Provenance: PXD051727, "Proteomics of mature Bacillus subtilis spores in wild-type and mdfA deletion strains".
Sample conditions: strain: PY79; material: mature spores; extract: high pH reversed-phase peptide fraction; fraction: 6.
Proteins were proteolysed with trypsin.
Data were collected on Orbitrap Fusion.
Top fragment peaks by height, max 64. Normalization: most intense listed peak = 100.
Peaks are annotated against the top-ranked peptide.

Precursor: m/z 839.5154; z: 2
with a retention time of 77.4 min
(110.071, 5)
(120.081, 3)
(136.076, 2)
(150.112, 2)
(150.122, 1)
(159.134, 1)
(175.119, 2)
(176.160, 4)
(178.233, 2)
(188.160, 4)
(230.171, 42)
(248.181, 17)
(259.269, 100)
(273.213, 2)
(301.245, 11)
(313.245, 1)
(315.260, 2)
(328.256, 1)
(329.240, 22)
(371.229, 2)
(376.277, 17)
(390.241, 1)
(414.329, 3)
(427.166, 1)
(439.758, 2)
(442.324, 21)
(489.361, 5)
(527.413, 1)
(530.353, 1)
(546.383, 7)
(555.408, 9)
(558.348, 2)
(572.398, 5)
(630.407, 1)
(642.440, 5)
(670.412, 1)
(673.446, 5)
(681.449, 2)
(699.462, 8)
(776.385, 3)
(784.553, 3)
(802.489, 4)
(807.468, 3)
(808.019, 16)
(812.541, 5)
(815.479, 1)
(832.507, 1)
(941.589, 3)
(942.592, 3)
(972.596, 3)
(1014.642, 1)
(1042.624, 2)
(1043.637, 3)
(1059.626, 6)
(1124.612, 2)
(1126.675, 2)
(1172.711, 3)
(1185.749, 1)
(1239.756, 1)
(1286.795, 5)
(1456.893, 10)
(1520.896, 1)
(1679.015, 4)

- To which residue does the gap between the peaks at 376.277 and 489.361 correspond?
  The difference is 113.084, which corresponds to leucine or isoleucine (L/I), residue mass 113.084.

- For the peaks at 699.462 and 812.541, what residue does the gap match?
  A gap of 113.079 fits leucine or isoleucine (L/I), residue mass 113.084.

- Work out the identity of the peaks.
  - 376.277: y1
- 489.361: y2
- 329.240: b1
- 442.324: b2
- 555.408: b3
- 642.440: b4
- 699.462: b5
- 812.541: b6
- 941.589: b7
- 572.398: y3-64
- 673.446: y4-64
- 802.489: y5-64
- 972.596: y7-64
- 1059.626: y8-64
- 1172.711: y9-64
- 681.449: b5-18
- 301.245: a1
- 414.329: a2
- 527.413: a3
- 784.553: a6
- 371.229: internal-LISG
- 230.171: tag ion
- 942.592: b7+i

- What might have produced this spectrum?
  (tmt)-VLISGIETM(ox)IK(tmt)
Posterior probability: 99%
Also possible: n/a

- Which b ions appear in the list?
  b1, b2, b3, b4, b5, b6 and b7.